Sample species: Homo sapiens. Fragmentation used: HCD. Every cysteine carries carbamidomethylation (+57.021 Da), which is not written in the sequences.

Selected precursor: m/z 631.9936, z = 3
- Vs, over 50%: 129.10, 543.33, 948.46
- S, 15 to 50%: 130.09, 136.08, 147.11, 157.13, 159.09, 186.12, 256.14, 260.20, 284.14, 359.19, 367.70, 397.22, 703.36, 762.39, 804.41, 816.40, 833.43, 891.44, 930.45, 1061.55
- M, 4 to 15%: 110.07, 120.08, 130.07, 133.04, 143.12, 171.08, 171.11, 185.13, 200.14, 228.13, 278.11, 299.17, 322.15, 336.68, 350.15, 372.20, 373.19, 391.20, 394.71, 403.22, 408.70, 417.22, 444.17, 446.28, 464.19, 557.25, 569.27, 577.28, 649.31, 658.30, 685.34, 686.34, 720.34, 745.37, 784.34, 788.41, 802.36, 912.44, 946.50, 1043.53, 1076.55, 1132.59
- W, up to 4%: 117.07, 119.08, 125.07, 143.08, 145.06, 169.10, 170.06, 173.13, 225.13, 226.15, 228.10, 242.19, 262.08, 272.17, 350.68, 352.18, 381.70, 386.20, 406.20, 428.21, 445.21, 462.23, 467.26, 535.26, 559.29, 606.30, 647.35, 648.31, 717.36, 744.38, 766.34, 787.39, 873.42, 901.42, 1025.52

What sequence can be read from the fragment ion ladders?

Precursor m/z 631.9936 at 3+ works out to 1892.959 Da neutral mass.

y series, reading in from the C-terminus, initial value water plus a proton (19.018):
y1 147.11: +128.09 = K
y2 260.20: +113.09 = L/I
y3 446.28: +186.08 = W
y4 543.33: +97.05 = P
y5 703.36: +160.03 = C(+57.02)
y6 804.41: +101.05 = T
y7 891.44: +87.03 = S
y8 948.46: +57.02 = G
y9 1061.55: +113.09 = L/I
y10 1132.59: +71.04 = A
From the final y ion to the whole peptide (MH+): 761.38 = residues not identified by this step

Take a proton (1.007) as the start and read the b series from the N-terminus:
b2 186.12: +185.11 = a gap (could be G + K, in either order)
b3 372.20: +186.08 = W
b4 535.26: +163.06 = Y
b5 649.31: +114.05 = N
b6 762.39: +113.08 = L/I
b7 833.43: +71.04 = A
b8 946.50: +113.07 = L/I

That gives <185.11>WYNLALGSTCPWLK; these steps do not settle the rest. L = Leu or Ile.

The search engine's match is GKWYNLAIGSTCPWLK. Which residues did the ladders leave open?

GK accounts for the 185.11 gap (calc. 185.116).
Peptide mass: 1892.961 Da (calculated).

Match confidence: high
Labelled peaks:
117.07	int. GS-CO
129.10	y1-H2O
130.09	y1-NH3
133.04	immonium C(cam)
136.08	immonium Y
143.12	int. IG-CO
145.06	int. GS
147.11	y1
157.13	int. LA-CO
159.09	immonium W
169.10	b2-NH3
171.11	int. IG
185.13	int. LA
186.12	b2
200.14	int. NL-CO
228.13	int. NL
242.19	y2-H2O
256.14	int. PW-CO
260.20	y2
262.08	int. TC
278.11	int. YN
284.14	int. PW
299.17	int. NLA
322.15	int. WY-CO
350.15	int. WY
352.18	y5++
372.20	b3
373.19	b6-NH3++
381.70	b6++
391.20	int. YNL
397.22	int. PWL
408.70	b7-NH3++
417.22	b7++
444.17	int. CPW
446.28	y3
462.23	int. YNLA
464.19	int. WYN
535.26	b4
543.33	y4
557.25	int. CPWL
577.28	int. WYNL
649.31	b5
703.36	y5
744.38	b6-H2O
745.37	b6-NH3
762.39	b6
787.39	y6-NH3
804.41	y6
816.40	b7-NH3
833.43	b7
873.42	y7-H2O
891.44	y7
930.45	y8-H2O
946.50	b8
948.46	y8
1043.53	y9-H2O
1061.55	y9
1132.59	y10